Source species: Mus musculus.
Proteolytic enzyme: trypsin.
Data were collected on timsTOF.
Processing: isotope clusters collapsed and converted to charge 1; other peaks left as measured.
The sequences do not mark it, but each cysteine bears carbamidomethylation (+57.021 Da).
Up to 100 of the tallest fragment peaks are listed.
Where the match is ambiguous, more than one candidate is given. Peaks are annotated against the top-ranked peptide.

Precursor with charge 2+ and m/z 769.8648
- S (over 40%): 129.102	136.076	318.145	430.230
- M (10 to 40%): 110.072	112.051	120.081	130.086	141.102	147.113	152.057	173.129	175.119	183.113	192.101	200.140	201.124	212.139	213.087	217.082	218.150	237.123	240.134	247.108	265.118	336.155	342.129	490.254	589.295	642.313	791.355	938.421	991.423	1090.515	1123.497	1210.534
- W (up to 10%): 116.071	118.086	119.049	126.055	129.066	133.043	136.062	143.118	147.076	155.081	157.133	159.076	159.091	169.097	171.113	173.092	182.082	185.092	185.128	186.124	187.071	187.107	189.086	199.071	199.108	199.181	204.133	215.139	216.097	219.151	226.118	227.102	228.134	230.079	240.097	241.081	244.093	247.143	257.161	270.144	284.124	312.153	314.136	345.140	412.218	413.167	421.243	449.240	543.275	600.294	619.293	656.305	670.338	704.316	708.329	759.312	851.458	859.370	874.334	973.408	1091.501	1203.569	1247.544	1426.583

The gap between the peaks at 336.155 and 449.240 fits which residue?
Gap 113.085: leucine or isoleucine (L/I), residue mass 113.084.

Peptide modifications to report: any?
Negative.

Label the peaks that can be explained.
118.086 y1 +V, 490.254 y4 +KED, 619.293 y5 +E, 991.423 y8 +DQE, 1203.569 y10 +LV, 265.118 b2 +YT, 336.155 b3 +A, 449.240 b4 +L, 589.295 b10++, 859.370 y7-NH3, 973.408 y8-H2O, 247.108 b2-H2O, 318.145 b3-H2O, 237.123 a2, 421.243 a4, 136.076 Imm-Y

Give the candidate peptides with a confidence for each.
YTALVDQEEKEDV (prob. 0.99)

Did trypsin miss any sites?
1, located after K10.

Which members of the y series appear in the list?
y1, y4, y5, y8 and y10.

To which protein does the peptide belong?
ATP synthase peripheral stalk subunit d, mitochondrial (Atp5pd, Q9DCX2), residues 86 to 98.

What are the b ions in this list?
b2, b3, b4 and b10.